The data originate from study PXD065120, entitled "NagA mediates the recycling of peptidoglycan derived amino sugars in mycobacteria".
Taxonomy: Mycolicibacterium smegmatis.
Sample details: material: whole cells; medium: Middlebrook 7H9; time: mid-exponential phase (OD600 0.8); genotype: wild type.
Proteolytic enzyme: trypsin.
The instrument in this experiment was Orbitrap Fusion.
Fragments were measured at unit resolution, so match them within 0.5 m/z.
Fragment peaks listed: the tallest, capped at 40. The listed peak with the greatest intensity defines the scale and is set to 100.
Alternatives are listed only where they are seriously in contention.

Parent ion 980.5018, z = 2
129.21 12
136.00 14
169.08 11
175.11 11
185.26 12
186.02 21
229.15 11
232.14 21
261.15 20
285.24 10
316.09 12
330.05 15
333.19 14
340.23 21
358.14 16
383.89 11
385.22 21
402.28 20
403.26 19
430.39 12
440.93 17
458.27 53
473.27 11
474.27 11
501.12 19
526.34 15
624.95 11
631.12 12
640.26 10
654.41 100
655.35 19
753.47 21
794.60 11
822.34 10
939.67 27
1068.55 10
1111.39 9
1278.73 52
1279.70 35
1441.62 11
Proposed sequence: ANFSVYPLEWVPVPEGR [firm, 99%]
Mods: none; Theoretical neutral mass: 1958.9890 Da; Bond coverage: 10 of 16; Neutral mass: 1958.989 Da
Fragment annotation: 136.00 immonium Y, 169.08 b2-NH3, 175.11 y1, 186.02 b2, 232.14 y2, 316.09 b3-NH3, 333.19 b3, 402.28 b4-H2O, 458.27 y4, 631.12 y11-H2O^2, 654.41 y6, 655.35 y6 iso1, 753.47 y7, 939.67 y8, 1068.55 y9, 1278.73 y11, 1279.70 y11 iso1